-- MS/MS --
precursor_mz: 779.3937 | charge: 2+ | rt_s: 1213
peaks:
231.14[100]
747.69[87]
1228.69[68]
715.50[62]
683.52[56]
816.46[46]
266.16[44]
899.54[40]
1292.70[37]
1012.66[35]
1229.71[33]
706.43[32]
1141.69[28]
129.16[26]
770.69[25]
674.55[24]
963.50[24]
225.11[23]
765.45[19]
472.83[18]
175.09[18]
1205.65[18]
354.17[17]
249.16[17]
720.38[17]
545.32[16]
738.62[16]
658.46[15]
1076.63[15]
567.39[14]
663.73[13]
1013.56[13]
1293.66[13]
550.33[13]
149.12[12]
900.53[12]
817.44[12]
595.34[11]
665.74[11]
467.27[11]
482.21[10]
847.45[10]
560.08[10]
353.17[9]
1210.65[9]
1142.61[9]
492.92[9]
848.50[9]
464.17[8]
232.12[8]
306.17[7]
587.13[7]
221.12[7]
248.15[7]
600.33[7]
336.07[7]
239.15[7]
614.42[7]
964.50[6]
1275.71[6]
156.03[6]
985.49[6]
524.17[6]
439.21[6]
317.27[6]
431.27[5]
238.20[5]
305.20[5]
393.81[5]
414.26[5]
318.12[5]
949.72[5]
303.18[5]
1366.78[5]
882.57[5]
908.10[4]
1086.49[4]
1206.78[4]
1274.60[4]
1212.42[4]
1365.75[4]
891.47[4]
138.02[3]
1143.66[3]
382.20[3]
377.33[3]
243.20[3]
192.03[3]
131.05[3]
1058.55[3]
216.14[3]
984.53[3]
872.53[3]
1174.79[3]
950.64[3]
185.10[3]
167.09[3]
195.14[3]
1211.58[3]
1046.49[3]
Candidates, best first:
#1 KHSEIM[Oxidation]GTINQQR, probability 0.99
Molecular formula: C63H108N22O22S | Precursor error: -0.0 ppm | Cleavages seen: 11 of 12 | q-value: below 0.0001 | Source protein: Cell wall synthesis protein Wag31 (wag31, A0R006) | Location: 200-212 | Species: Mycolicibacterium smegmatis | Neutral mass: 1556.773 Da | Residues the ladder does not order: G7-T8
Assigned peaks: y12++ at 715.50, y7 at 816.46, b2 at 266.16, y11 at 1292.70, y12-H2O++ at 706.43, prec-H2O++ at 770.69, y8 at 963.50, y1 at 175.09, y10 at 1205.65, b2-NH3 at 249.16, y4 at 545.32, y5 at 658.46, y9 at 1076.63, a5 at 567.39, b9 at 1013.56, y11 iso1 at 1293.66, y7 iso1 at 817.44, b5 at 595.34, b4 at 482.21, b3 at 353.17, b4-H2O at 464.17, b2-H2O at 248.15, y8 iso1 at 964.50, y11-NH3 at 1275.71, a9 at 985.49, y3 at 431.27, a2 at 238.20, y3-NH3 at 414.26, y2 at 303.18, b8-H2O at 882.57, y10 iso1 at 1206.78, y11-H2O at 1274.60, b12-H2O at 1365.75, y9-H2O at 1058.55, a8 at 872.53

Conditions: The sample analysed here came from Mycolicibacterium smegmatis. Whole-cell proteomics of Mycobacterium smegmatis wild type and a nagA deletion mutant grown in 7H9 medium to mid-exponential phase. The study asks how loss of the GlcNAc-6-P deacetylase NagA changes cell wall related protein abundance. Experimental condition: material: whole cells; medium: Middlebrook 7H9; time: mid-exponential phase (OD600 0.8); genotype: wild type. The enzyme used for digestion was trypsin. MS instrument: Orbitrap Fusion. Fragment masses are of low resolution, good to about 0.5 m/z.